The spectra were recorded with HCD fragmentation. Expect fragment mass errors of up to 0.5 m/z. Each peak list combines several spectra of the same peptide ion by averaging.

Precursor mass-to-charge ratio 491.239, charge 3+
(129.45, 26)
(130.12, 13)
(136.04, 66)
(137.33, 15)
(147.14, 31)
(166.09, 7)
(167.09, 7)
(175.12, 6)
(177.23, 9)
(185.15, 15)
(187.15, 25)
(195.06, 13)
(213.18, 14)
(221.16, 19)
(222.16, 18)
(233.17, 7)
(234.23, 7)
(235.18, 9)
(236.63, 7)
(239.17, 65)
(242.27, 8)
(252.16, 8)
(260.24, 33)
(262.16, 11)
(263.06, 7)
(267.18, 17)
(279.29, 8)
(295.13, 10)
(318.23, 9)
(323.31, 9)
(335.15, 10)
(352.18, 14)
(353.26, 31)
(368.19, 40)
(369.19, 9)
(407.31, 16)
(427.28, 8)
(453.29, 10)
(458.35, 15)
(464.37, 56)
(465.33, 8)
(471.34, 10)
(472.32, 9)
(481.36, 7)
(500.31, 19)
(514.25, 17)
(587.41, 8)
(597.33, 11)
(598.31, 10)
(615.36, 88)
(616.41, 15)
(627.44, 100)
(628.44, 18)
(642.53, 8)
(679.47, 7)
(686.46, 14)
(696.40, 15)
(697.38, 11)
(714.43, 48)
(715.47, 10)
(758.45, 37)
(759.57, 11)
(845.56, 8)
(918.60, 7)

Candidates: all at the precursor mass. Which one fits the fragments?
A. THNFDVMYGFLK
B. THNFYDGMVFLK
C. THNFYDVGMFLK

Choice A, THNFDVMYGFLK.

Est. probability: 99%
Fragment ions:
y1	147.14
y2	260.24
y3	407.31
y4	464.37
y5	627.44
y6	758.45
b2	239.17
b3	353.26
b3++	177.23
b4	500.31
b5	615.36
b6	714.43
b7	845.56
y1-NH3	130.12
y2-H2O	242.27
b2-H2O	221.16
b3-H2O	335.15
b5-H2O	597.33
b6-H2O	696.40
Imm-Y	136.04
y4 isotope	465.33
b5 isotope	616.41
y5 isotope	628.44
b6 isotope	715.47
y6 isotope	759.57